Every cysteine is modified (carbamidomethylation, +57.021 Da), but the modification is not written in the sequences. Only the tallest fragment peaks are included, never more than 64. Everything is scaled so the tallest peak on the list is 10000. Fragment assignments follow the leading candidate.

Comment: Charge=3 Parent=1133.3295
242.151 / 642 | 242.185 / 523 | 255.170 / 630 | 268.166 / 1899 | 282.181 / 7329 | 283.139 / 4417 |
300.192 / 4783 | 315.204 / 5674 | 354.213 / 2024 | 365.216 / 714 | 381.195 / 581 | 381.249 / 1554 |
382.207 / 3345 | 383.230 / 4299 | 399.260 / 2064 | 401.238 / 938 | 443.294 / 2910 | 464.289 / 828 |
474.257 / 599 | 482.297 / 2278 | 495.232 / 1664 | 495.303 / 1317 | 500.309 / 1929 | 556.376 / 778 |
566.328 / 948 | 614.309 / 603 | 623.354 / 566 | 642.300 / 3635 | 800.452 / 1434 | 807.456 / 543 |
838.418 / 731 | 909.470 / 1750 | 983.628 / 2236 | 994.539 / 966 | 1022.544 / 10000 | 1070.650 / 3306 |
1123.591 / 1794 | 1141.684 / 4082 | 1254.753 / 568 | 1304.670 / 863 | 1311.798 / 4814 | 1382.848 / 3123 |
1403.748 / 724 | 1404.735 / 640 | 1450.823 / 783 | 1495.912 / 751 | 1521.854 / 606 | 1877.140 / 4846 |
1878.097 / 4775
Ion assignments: {"y3 +PAK": 315.204, "y4 +K": 443.294, "y5 +I": 556.376, "y10": 983.628, "y11 +S": 1070.650, "y12 +A": 1141.684, "y13 +L": 1254.753, "y14 +G": 1311.798, "y15 +A": 1382.848, "y16 +L": 1495.912, "y21": 1877.140, "b3 +VTV": 300.192, "b4 +V": 399.260, "b5 +T": 500.309, "b9": 994.539, "b14": 1521.854, "b3-H2O": 282.181, "b4-H2O": 381.249, "b5-H2O": 482.297, "b10-H2O": 1123.591, "internal LAG": 242.151, "internal IK": 242.185, "internal PVA": 268.166, "internal PAGG": 283.139, "internal PPW": 381.195, "internal PAGGV": 382.207, "internal TVVT": 401.238, "internal PPWN": 495.232, "internal PPWNF": 642.300}
Likeliest peptide: VTVVTPPWNFPVAIPAGGVLAGLASGSAVIIKPAK, probability 0.90
Mods: none; Bond coverage: 15 of 34; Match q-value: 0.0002; Measured neutral mass: 3396.967 Da; Residues whose order the peaks leave open: V1-V3, P6-N9, F10-I14, P15-V19, G26-I30, P33-K35

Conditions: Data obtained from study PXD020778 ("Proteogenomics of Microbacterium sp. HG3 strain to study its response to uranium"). Derived from Microbacterium sp. Digested with trypsin. Instrument: Q Exactive HF.